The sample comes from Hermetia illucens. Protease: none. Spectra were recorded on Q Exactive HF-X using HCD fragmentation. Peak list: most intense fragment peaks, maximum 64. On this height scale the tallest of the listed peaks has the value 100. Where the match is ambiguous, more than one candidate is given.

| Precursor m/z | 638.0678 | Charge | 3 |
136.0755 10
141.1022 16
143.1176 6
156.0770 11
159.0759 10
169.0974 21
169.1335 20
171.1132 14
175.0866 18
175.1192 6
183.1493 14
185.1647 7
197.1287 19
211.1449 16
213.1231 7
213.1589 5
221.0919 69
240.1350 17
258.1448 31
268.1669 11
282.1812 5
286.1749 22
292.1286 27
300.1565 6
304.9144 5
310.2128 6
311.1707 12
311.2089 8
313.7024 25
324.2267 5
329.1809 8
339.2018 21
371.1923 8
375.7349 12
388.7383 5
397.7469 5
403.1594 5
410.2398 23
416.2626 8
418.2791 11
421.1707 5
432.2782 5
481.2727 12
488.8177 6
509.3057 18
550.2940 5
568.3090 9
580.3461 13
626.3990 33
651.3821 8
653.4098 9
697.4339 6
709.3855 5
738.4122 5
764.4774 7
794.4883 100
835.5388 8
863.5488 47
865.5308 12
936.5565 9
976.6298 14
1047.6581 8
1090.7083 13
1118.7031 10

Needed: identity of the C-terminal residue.
Arginine [R].

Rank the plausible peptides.
VLAARAAPLLAAPAPIVAAR
P(correct): 0.99

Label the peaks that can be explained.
{"y1": 175.12, "a2": 185.16, "b2": 213.16, "AAP internal": 240.14, "APL internal": 282.18, "PIV internal": 310.21, "AAPA internal": 311.17, "y6^2+": 313.70, "PLL internal": 324.23, "b8^2+": 375.73, "y8^2+": 397.75, "y4": 416.26, "b9^2+": 432.28, "b10^2+": 488.82, "y6": 626.40, "b7": 653.41, "y7": 697.43, "y8": 794.49, "b9": 863.55, "y9": 865.53, "y10": 936.56, "b10": 976.63, "b11": 1047.66, "a12": 1090.71, "b12": 1118.70}

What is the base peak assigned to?
Ion y8 is the peak at m/z 794.4883: the last 8 residues (PAPIVAAR), charge 1+.

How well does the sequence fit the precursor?
Expected m/z 638.0667; deviation +1.8 ppm.